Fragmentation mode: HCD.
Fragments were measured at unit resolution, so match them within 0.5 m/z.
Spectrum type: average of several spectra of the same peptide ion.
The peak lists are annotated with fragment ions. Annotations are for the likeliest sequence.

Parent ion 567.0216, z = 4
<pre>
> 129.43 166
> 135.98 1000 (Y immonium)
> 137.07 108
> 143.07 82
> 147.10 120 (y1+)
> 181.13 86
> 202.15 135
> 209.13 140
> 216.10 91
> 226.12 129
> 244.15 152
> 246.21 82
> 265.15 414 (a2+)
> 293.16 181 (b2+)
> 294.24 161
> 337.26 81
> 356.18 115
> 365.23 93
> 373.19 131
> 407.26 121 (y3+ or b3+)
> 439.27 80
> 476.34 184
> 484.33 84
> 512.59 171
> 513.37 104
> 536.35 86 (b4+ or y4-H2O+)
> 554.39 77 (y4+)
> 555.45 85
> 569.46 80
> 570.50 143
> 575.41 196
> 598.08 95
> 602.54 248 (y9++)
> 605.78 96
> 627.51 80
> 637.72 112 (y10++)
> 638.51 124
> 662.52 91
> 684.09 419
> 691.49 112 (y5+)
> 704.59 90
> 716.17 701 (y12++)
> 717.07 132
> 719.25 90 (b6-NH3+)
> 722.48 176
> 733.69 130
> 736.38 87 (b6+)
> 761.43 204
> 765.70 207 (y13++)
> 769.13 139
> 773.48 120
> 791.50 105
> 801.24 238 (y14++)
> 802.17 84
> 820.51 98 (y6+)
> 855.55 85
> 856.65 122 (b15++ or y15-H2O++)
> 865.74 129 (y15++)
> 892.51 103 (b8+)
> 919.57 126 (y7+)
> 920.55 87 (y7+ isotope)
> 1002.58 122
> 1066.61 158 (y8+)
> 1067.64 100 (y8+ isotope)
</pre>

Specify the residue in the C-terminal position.
The residue is lysine (K).

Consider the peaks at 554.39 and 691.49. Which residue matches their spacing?
Observed difference: 137.10. Matching residue: histidine (H). Residue mass: 137.06.

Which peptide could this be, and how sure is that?
YENEEAVGVAHFVEHM[Oxidation]LFK (confidence 0.99)

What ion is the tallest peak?
m/z 135.98 is identified as Y immonium, representing the immonium ion of tyrosine.

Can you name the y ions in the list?
y1, y4, y5, y6, y7, y8, y9, y10, y12, y13, y14 and y15.

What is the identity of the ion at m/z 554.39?
That peak, m/z 554.39, is y4+: the last 4 residues (MLFK), charge 1+.